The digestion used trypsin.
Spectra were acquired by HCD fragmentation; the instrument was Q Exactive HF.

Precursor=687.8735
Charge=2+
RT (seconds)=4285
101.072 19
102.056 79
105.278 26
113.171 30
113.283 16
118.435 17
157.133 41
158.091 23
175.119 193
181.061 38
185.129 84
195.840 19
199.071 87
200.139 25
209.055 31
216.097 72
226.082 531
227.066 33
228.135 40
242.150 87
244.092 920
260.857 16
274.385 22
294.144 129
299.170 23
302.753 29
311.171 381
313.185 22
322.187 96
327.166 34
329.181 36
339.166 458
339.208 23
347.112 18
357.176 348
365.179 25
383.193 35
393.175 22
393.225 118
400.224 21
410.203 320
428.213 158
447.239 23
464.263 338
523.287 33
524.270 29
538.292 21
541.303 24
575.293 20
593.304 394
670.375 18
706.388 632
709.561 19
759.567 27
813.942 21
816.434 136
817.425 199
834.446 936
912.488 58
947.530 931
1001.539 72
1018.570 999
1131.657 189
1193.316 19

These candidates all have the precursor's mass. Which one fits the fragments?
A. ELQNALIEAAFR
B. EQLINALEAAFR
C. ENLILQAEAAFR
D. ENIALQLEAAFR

Chosen: D (ENIALQLEAAFR). The number of matched b and y ions is 6 for A, 6 for B, 9 for C and 14 for D.

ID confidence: 99%
Labelled peaks: immonium Q at 101.072; a1 at 102.056; int IA-CO at 157.133; y1-NH3 at 158.091; y1 at 175.119; int IA at 185.129; int NI-CO at 200.139; a2 at 216.097; b2-H2O at 226.082; b2-NH3 at 227.066; int NI at 228.135; int LQ at 242.150; b2 at 244.092; int NIA at 299.170; int ALQ at 313.185; y2 at 322.187; a3 at 329.181; b3-H2O at 339.166; b3 at 357.176; y3 at 393.225; b4-H2O at 410.203; b4 at 428.213; y4-NH3 at 447.239; y4 at 464.263; b5-H2O at 523.287; b5-NH3 at 524.270; b5 at 541.303; y5-H2O at 575.293; y5 at 593.304; y6 at 706.388; y7-H2O at 816.434; y7-NH3 at 817.425; y7 at 834.446; y8 at 947.530; y9-NH3 at 1001.539; y9 at 1018.570; y10 at 1131.657